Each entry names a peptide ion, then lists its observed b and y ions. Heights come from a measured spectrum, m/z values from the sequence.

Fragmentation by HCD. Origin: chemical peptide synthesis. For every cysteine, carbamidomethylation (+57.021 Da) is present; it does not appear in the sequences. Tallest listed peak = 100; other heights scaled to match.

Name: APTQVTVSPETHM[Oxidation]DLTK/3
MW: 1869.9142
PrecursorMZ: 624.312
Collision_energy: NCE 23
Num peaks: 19
147.113 25 y1
169.097 22 b2
270.145 17 b3
361.245 8 y3
398.203 10 b4
431.210 20 y7++
497.272 29 b5
544.258 38 y9++
587.774 37 y10++
623.307 8 y5
637.308 25 y11++
687.832 100 y12++
737.366 65 y13++
755.846 8 b14++
760.366 7 y6
801.396 23 y14++
812.388 8 b15++
851.919 71 y15++
1087.509 7 y9

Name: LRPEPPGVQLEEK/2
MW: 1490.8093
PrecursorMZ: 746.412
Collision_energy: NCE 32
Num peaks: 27
147.113 54 y1
270.192 60 b2
276.155 63 y2
374.211 3 b7++
405.198 24 y3
423.745 26 b8++
487.775 48 b9++
496.288 91 b4
498.772 15 y9++
518.282 35 y4
544.317 23 b10++
593.341 7 b5
608.838 15 b11++
611.819 4 y11++
646.341 18 y5
689.870 6 y12++
745.409 4 y6
747.415 54 b7
802.430 5 y7
846.483 79 b8
899.483 6 y8
974.542 90 b9
996.536 100 y9
1087.626 33 b10
1216.668 83 b11
1222.631 46 y11
1345.711 37 b12

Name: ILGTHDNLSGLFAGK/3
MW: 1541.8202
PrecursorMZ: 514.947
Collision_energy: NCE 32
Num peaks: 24
147.113 14 y1
204.134 37 y2
227.175 20 b2
275.171 33 y3
340.192 1 y7++
376.190 3 b7++
422.240 32 y4
476.248 3 b9++
504.759 2 b10++
535.324 6 y5
579.799 60 y11++
592.345 28 y6
630.323 14 y12++
637.330 2 b6
658.833 100 y13++
679.377 44 y7
715.375 93 y14++
751.373 17 b7
792.461 7 y8
864.457 4 b8
906.504 14 y9
1008.511 11 b10
1021.531 21 y10
1158.590 3 y11

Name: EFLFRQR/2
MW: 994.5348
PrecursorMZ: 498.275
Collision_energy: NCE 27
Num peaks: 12
175.119 28 y1
277.118 24 b2
303.178 13 y2
303.677 4 y4++
360.219 10 y5++
390.202 7 b3
433.753 100 y6++
459.279 3 y3
606.347 7 y4
693.372 9 b5
719.431 5 y5
821.430 15 b6

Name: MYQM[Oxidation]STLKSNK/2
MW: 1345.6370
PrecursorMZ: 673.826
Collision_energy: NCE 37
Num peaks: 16
147.113 34 y1
261.156 33 y2
295.111 39 b2
348.188 100 y3
389.227 4 y7++
423.170 49 b3
476.283 69 y4
526.774 5 y9++
570.205 7 b4
589.367 34 y5
608.306 7 y10++
690.414 22 y6
777.446 68 y7
924.482 37 y8
1052.541 9 y9
1215.604 6 y10

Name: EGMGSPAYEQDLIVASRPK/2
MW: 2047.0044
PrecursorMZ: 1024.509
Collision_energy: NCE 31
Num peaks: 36
147.113 3 y1
187.071 10 b2
244.166 13 y2
318.112 4 b3
375.133 3 b4
400.267 7 y3
462.165 5 b5
487.299 22 y4
558.336 72 y5
628.354 2 y11++
630.255 9 b7
657.404 71 y6
709.886 11 y12++
745.404 3 y13++
770.488 39 y7
793.319 4 b8
793.930 100 y14++
837.446 12 y15++
865.957 11 y16++
883.572 39 y8
922.361 3 b9
931.477 6 y17++
959.988 4 y18++
998.599 32 y9
1050.420 2 b10
1126.658 48 y10
1165.447 3 b11
1255.700 59 y11
1278.531 3 b12
1391.615 1 b13
1418.764 50 y12
1489.801 17 y13
1586.854 85 y14
1673.886 4 y15
1730.907 4 y16
1804.853 2 b17

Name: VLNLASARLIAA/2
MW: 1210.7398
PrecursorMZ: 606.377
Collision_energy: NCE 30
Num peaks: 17
161.092 20 y2
213.160 41 b2
327.203 67 b3
413.251 15 b8++
440.287 11 b4
469.793 9 b9++
511.324 3 b5
543.361 5 y5
614.398 12 y6
701.430 66 y7
772.468 100 y8
825.494 9 b8
885.552 30 y9
938.578 19 b9
999.595 65 y10
1051.662 18 b10
1112.679 5 y11

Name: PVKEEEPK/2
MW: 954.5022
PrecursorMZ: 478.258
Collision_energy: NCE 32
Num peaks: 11
147.113 22 y1
197.128 34 b2
244.166 74 y2
380.198 17 y6++
429.732 15 y7++
454.266 4 b4
502.251 7 y4
631.293 35 y5
712.351 30 b6
759.388 100 y6
858.457 37 y7

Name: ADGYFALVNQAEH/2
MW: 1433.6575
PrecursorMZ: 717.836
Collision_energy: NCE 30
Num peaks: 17
156.077 19 y1
187.071 14 b2
244.093 46 b3
285.119 13 y2
356.156 24 y3
407.156 20 b4
484.215 11 y4
514.762 4 y9++
554.225 15 b5
598.258 75 y5
625.262 10 b6
697.326 81 y6
738.346 5 b7
810.410 76 y7
881.448 100 y8
1028.516 77 y9
1079.516 3 b10

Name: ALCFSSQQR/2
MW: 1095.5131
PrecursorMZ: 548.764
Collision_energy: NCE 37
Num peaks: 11
175.119 19 y1
185.128 18 b2
303.178 7 y2
345.159 16 b3
431.236 7 y3
456.703 2 y7++
492.228 1 b4
518.268 26 y4
605.300 100 y5
752.369 84 y6
912.399 75 y7

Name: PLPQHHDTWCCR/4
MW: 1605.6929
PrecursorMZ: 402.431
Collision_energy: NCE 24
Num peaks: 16
175.119 7 y1
211.144 23 b2
248.094 6 y3++
309.487 3 b8+++
335.150 54 y2
341.133 3 y4++
371.514 10 b9+++
413.204 8 b7++
463.728 21 b8++
466.193 10 y10+++
495.180 100 y3
503.887 2 y11+++
556.767 3 b9++
573.314 2 b5
586.230 2 y8++
681.260 9 y4